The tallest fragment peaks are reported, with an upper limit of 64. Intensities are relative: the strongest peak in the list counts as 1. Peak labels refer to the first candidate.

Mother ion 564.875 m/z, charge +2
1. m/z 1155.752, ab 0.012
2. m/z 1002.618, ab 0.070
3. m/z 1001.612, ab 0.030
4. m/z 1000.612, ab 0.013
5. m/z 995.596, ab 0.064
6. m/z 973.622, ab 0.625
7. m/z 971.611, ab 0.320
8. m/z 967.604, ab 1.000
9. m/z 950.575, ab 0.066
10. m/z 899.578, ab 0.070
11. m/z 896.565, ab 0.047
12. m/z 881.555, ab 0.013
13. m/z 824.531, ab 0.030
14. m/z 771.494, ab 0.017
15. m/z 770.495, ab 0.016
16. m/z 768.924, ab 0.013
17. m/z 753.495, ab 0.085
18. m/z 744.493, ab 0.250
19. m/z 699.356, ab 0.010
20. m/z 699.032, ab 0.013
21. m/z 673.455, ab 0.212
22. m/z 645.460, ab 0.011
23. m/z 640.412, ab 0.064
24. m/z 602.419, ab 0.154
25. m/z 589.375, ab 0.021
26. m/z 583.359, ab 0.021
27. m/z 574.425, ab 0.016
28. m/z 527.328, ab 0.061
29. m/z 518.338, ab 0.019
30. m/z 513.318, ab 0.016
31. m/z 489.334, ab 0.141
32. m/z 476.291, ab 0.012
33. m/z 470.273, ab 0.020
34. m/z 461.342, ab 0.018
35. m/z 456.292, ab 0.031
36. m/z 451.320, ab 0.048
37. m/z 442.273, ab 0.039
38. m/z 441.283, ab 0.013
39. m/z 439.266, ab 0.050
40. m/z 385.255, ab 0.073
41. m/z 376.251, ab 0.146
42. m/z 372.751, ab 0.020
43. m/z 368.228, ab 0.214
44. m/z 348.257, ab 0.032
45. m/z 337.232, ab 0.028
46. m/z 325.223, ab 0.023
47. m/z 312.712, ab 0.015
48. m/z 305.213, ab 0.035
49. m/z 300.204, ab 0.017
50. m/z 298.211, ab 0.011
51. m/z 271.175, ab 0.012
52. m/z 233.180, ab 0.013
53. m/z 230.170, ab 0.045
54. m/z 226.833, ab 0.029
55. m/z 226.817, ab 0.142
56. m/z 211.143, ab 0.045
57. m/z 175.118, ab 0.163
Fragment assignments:
mz,ion
175.118,y1
271.175,y2-17
298.211,int. LIA
305.213,cleaved tag
348.257,a1
368.228,y3-17
376.251,b1
385.255,y3
439.266,y4-17
456.292,y4
461.342,a2
489.334,b2
527.328,y5
574.425,a3
602.419,b3
640.412,y6
645.460,a4
673.455,b4
744.493,b5
753.495,y7
Sequences that fit:
1. (+304.21)-ALIAAPLR	moderate, 65%
2. (+304.21)-ALLAAPLR	very weak, 35%
Mass alone cannot separate the I and L versions.
Neutral mass: 1127.735 Da

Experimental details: Protein cleavage by trypsin. What were the spectra measured on? Orbitrap Fusion Lumos.